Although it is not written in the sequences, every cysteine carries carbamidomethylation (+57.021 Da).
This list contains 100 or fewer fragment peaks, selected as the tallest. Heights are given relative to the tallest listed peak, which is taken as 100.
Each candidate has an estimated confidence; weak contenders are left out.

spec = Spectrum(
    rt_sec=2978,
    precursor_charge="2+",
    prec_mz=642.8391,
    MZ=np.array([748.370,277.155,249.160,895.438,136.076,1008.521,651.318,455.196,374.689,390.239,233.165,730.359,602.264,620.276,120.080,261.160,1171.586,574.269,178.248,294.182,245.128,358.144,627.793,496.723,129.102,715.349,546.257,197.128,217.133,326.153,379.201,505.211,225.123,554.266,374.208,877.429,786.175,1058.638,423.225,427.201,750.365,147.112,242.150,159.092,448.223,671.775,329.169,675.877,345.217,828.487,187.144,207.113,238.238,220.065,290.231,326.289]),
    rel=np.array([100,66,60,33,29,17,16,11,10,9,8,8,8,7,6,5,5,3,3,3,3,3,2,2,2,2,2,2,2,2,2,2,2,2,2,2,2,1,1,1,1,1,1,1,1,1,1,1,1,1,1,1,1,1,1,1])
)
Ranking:
1) IYIFPPMEFK - 99%
Calculated mass: 1283.6624 Da
Precursor mass error: +1.0 ppm
Cleavages seen: 9 of 9
Measured neutral mass: 1283.664 Da
Order not fixed by the main ion series: none
Explained peaks: 748.370 (y6+), 277.155 (b2+), 249.160 (a2+), 895.438 (y7+), 136.076 (immonium Y), 1008.521 (y8+), 651.318 (y5+), 455.196 (internal PPME), 374.689 (y6++), 390.239 (b3+), 233.165 (internal IF-CO), 730.359 (y6-H2O+), 602.264 (internal PPMEF), 120.080 (immonium F), 261.160 (internal IF), 1171.586 (y9+), 294.182 (y2+), 245.128 (internal FP), 358.144 (internal PME), 129.102 (y1-H2O+), 217.133 (internal FP-CO), 326.153 (internal PPM), 505.211 (internal PMEF), 554.266 (y4+), 877.429 (y7-H2O+), 423.225 (y3+), 147.112 (y1+), 448.223 (y7++)

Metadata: The sample was obtained from Prevotella intermedia ATCC 25611 = DSM 20706. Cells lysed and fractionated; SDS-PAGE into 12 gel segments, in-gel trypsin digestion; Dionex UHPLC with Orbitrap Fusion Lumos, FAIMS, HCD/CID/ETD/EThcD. Experimental condition: strain: ATCC 25611. Protease used: trypsin. MS instrument: Orbitrap Fusion Lumos.